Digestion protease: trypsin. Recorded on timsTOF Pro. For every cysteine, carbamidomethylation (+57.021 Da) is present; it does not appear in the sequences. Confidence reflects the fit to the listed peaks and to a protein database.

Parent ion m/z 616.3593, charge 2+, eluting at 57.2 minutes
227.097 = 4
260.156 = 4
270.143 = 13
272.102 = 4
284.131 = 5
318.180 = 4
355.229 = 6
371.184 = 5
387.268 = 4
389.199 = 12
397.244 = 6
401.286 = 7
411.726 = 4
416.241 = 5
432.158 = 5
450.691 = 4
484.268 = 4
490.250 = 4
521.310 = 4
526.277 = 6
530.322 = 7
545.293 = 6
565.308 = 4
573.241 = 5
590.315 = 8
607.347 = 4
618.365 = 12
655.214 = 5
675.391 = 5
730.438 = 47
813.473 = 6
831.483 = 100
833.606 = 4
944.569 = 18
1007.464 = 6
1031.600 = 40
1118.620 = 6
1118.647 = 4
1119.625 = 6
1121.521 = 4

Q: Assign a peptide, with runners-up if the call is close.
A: {"LSSITLSELIR": "almost certain"}

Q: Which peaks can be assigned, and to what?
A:
- a3, 260.156
- b3-18, 270.143
- int SSIT, 389.199
- y3, 401.286
- y7^2, 416.241
- b5-18, 484.268
- y4, 530.322
- precursor-18^2, 607.347
- y6, 730.438
- y7-18, 813.473
- y7, 831.483
- y8, 944.569
- y9, 1031.600
- y10, 1118.647

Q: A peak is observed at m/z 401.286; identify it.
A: That peak, m/z 401.286, is y3: the last 3 residues (LIR), charge 1+.

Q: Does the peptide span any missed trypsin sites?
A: None present.

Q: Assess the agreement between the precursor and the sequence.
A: Theoretical m/z 616.3665; mass error -11.6 ppm.

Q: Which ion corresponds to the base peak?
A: The identity of the m/z 831.483 peak is y7: the last 7 residues (TLSELIR), charge 1+.